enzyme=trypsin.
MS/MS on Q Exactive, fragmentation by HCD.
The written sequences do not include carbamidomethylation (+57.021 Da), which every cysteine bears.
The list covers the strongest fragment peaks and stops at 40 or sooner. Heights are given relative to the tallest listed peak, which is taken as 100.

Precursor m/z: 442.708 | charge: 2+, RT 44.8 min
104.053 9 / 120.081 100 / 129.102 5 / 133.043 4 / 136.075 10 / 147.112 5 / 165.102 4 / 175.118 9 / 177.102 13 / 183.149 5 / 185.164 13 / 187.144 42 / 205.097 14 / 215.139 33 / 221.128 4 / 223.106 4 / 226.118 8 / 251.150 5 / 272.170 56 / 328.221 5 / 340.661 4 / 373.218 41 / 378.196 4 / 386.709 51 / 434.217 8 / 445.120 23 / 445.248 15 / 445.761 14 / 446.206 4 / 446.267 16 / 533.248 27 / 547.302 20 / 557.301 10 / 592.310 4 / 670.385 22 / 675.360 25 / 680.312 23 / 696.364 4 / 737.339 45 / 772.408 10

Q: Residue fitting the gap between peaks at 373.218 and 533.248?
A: Gap 160.030: cysteine (C) with carbamidomethylation, residue mass 160.031.

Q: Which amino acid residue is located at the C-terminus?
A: It is arginine (R).

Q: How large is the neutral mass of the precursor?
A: Using (m/z − 1.00728) × 2, the mass is 883.401 Da.

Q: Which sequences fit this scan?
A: FGFCPTR
Confidence: secure, 98%

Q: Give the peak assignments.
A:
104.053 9 [?] / 120.081 100 [F immonium] / 129.102 5 [?] / 133.043 4 [C(cam) immonium] / 136.075 10 [?] / 147.112 5 [?] / 165.102 4 [?] / 175.118 9 [y1] / 177.102 13 [a2] / 183.149 5 [?] / 185.164 13 [?] / 187.144 42 [?] / 205.097 14 [b2] / 215.139 33 [?] / 221.128 4 [?] / 223.106 4 [?] / 226.118 8 [?] / 251.150 5 [?] / 272.170 56 [?] / 328.221 5 [?] / 340.661 4 [y5^2] / 373.218 41 [y3] / 378.196 4 [?] / 386.709 51 [?] / 434.217 8 [?] / 445.120 23 [?] / 445.248 15 [?] / 445.761 14 [?] / 446.206 4 [?] / 446.267 16 [?] / 533.248 27 [y4] / 547.302 20 [?] / 557.301 10 [?] / 592.310 4 [?] / 670.385 22 [?] / 675.360 25 [?] / 680.312 23 [y5] / 696.364 4 [?] / 737.339 45 [y6] / 772.408 10 [?]

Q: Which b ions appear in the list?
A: b2.